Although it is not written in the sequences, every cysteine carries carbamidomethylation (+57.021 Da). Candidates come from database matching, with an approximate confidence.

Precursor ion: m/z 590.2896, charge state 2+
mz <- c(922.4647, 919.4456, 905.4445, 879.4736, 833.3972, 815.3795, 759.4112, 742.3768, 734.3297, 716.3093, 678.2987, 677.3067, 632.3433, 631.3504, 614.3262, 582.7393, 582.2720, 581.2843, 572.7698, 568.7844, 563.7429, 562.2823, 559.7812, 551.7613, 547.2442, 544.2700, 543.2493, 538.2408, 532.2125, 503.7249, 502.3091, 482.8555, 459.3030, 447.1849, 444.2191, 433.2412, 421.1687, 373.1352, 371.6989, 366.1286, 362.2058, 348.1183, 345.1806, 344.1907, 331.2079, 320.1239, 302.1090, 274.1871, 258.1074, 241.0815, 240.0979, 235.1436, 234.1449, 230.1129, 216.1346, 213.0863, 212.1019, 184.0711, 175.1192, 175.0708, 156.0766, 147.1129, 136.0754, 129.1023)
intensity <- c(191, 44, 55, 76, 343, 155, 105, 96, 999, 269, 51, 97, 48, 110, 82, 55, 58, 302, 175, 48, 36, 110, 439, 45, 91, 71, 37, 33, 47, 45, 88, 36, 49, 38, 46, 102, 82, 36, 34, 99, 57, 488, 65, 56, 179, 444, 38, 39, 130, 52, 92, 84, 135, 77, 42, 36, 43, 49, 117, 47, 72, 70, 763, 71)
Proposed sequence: QEYQEK(carb)GVR (very likely)
PTMs: carbamylation on K6 | Monoisotopic mass: 1178.5680 Da | Error: -2.8 ppm | Intensity explained: 32% | Backbone bonds with an ion: 7 of 8 | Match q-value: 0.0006 | Source protein: Actin-related protein 2 (ACTR2, P61160) | Position in protein: 376-384 | Neutral mass: 1178.565 Da | Order not fixed by the main ion series: Q1-E2
Ion assignments:
136.0754	immonium Y
175.1192	y1
230.1129	a2
240.0979	b2-H2O
241.0815	b2-NH3
258.1074	b2
274.1871	y2
331.2079	y3
371.6989	y6-NH3^2
421.1687	b3
502.3091	y4
581.2843	prec-H2O^2
614.3262	y5-NH3
631.3504	y5
742.3768	y6-NH3
759.4112	y6
905.4445	y7-NH3
922.4647	y7

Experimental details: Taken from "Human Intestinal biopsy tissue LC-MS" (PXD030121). Sampled organism(s): Homo sapiens. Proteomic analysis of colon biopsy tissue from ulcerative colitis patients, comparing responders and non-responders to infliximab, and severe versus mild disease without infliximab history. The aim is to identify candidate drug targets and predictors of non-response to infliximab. Digested with trypsin. Spectra from Orbitrap Exploris 480, fragmentation method HCD.